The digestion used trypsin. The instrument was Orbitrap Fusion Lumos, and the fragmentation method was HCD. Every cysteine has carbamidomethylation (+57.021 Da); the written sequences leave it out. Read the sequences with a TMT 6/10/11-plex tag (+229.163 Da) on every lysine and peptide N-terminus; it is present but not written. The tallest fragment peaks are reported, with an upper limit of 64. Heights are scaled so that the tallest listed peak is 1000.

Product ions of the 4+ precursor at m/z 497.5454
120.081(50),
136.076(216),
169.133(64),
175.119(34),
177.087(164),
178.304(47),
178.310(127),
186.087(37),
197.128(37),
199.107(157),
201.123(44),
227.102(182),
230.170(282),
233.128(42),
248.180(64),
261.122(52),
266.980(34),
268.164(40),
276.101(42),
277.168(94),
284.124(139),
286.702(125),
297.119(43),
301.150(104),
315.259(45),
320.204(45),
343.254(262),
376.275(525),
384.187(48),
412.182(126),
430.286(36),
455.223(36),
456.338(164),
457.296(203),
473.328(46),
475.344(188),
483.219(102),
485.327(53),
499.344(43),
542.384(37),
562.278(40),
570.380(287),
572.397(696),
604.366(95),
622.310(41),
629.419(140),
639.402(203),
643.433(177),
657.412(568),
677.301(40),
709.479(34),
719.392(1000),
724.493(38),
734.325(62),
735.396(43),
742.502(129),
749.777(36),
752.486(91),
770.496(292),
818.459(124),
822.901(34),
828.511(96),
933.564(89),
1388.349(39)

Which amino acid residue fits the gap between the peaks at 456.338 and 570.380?
The separation is 114.042, consistent with asparagine (N) at residue mass 114.043.

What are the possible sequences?
LINSLYPEGQAPVK
Confidence in the match: firm, 99%

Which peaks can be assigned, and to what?
376.275: y1, 475.344: y2, 572.397: y3, 286.702: y3^2, 643.433: y4, 828.511: y6, 343.254: b1, 456.338: b2, 570.380: b3, 657.412: b4, 770.496: b5, 933.564: b6, 639.402: b4-18, 752.486: b5-18, 315.259: a1, 542.384: a3, 629.419: a4, 742.502: a5, 169.133: internal PV-28, 186.087: internal GQ, 197.128: internal PV, 199.107: internal PE-28, 201.123: internal SL, 227.102: internal PE, 233.128: internal YP-28, 261.122: internal YP, 268.164: internal APV, 284.124: internal PEG, 412.182: internal PEGQ, 483.219: internal PEGQA, 136.076: imm Y, 230.170: cleaved tag

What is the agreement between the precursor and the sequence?
The error is -1.5 ppm, given a calculated m/z of 497.5462.